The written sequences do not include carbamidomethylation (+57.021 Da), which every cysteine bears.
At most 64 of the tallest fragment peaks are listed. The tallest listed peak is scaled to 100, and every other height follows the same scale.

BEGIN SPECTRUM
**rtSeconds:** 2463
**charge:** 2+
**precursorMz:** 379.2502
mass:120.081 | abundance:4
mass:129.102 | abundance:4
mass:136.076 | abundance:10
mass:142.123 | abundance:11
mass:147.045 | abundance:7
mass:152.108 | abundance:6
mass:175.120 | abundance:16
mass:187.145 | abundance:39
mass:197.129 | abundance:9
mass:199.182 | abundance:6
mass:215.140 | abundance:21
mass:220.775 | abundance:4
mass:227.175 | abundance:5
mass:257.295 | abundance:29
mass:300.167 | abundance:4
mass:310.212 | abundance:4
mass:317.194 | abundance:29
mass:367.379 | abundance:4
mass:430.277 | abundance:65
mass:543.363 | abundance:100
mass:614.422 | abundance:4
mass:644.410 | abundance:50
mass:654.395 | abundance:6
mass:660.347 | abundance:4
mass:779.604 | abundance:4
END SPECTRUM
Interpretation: LTILAAR
Estimated probability: 0.99
Modifications: none
Theoretical neutral mass: 756.4858 Da
Cleavages seen: 5 of 6
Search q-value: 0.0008
Protein match: Myosin light chain kinase, smooth muscle (MYLK, Q15746)
Protein positions: 1295-1301
Protein's organism: Homo sapiens
Measured neutral mass: 756.486 Da
Peak identities: 175.120 is y1+ | 187.145 is a2+ | 197.129 is b2-H2O+ | 199.182 is int(IL-CO) | 215.140 is b2+ | 227.175 is int(IL) | 300.167 is y3-NH3+ | 310.212 is b3-H2O+ | 317.194 is y3+ | 430.277 is y4+ | 543.363 is y5+ | 644.410 is y6+

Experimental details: This one is from Homo sapiens. The sample: material: kidney allograft glomeruli (laser-microdissected, FFPE). The proteins were cleaved with trypsin. Spectra from Q Exactive.